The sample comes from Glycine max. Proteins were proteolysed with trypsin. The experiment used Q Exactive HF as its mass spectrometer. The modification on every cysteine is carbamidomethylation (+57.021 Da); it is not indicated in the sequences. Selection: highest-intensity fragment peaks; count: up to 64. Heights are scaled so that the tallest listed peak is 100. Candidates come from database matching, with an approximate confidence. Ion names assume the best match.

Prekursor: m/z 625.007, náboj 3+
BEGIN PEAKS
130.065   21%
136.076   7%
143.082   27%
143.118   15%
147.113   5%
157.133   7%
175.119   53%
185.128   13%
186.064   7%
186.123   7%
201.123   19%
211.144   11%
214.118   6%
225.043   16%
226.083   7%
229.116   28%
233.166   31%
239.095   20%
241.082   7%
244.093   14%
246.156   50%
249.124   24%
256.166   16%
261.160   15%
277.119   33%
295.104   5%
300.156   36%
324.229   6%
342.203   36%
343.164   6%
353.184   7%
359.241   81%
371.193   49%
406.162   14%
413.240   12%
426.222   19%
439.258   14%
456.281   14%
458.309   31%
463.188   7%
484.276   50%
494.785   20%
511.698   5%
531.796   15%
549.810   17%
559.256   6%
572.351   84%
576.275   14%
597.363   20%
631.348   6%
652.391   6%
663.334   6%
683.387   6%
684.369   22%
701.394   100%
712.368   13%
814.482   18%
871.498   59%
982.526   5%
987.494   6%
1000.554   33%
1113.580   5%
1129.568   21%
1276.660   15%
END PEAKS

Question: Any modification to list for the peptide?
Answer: Negative.

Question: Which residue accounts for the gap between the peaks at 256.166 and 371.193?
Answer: With a residue mass of 115.027, aspartate (D) matches the gap of 115.027.

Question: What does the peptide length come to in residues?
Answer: 17 residues long.

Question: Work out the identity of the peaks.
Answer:
m/z 143.082: b2
m/z 157.133: internal AL-CO
m/z 175.119: y1
m/z 185.128: internal AL
m/z 186.123: internal NV-CO
m/z 214.118: internal NV
m/z 226.083: internal EN-H2O
m/z 233.166: internal IF-CO
m/z 244.093: internal EN
m/z 246.156: y2
m/z 249.124: internal FE-CO
m/z 256.166: b3
m/z 261.160: internal IF
m/z 277.119: internal FE
m/z 300.156: internal ALD
m/z 342.203: internal LDL
m/z 343.164: internal ENV
m/z 353.184: b4-H2O
m/z 359.241: y3
m/z 371.193: b4
m/z 406.162: internal FEE
m/z 413.240: internal ALDL
m/z 456.281: a5
m/z 458.309: y4
m/z 484.276: b5
m/z 572.351: y5
m/z 597.363: b6
m/z 683.387: y6-H2O
m/z 684.369: y6-NH3
m/z 701.394: y6
m/z 814.482: y7
m/z 871.498: y8
m/z 982.526: y9-H2O
m/z 1000.554: y9
m/z 1276.660: y11

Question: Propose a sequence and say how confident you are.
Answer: AALDLIFEEGLENVIAR
Match probability: 0.99
Competing matches: none in contention

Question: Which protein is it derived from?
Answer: alanine--glyoxylate transaminase (LOC732565, C6TK73), residues 261 to 277; number of other genes with the same peptide: 5.

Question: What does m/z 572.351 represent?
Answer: Peak at m/z 572.351, assigned y5: the last 5 residues (NVIAR), charge 1+.

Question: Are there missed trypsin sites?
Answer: It has none.

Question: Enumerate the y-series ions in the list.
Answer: y1, y2, y3, y4, y5, y6, y7, y8, y9 and y11.